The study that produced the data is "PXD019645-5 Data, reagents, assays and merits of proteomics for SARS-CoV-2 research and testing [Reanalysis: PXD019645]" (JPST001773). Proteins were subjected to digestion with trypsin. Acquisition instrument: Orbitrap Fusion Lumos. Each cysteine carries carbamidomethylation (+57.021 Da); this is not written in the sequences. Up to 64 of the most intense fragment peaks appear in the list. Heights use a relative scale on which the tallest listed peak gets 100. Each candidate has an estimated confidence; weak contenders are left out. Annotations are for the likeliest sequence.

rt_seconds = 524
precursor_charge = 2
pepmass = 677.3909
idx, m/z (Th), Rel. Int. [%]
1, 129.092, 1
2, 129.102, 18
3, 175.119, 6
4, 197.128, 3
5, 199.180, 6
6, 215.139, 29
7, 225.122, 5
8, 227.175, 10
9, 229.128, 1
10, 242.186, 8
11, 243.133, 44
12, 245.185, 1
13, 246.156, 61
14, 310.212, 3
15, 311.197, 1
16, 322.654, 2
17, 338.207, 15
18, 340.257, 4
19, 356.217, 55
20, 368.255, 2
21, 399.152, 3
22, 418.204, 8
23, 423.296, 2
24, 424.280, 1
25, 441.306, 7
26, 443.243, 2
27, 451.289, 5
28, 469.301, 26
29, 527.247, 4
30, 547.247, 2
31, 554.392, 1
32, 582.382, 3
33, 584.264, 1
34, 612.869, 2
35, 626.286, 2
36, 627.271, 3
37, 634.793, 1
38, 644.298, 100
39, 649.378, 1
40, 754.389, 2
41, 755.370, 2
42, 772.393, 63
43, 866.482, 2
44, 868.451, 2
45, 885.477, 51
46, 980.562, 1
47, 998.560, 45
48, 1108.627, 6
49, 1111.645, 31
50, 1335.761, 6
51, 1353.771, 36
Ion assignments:
175.119 y1
246.156 y2
418.204 y4
547.247 y5
644.298 y6
322.654 y6²⁺
772.393 y7
885.477 y8
443.243 y8²⁺
998.560 y9
1111.645 y10
612.869 y11²⁺
243.133 b2
356.217 b3
469.301 b4
582.382 b5
1108.627 b10
229.128 y2-NH3
626.286 y6-H2O
627.271 y6-NH3
754.389 y7-H2O
755.370 y7-NH3
868.451 y8-NH3
225.122 b2-H2O
338.207 b3-H2O
451.289 b4-H2O
215.139 a2
441.306 a4
554.392 a5
1353.771 prec
199.180 int. II-CO
227.175 int. II
242.186 int. LK
340.257 int. IIL
399.152 int. PEGD
Match: EIILLKPEGDAR (99%)
Calculated mass: 1352.7664 Da; Bond coverage: 10 of 11; Observed mass: 1352.767 Da; Order not fixed by the main ion series: G9-D10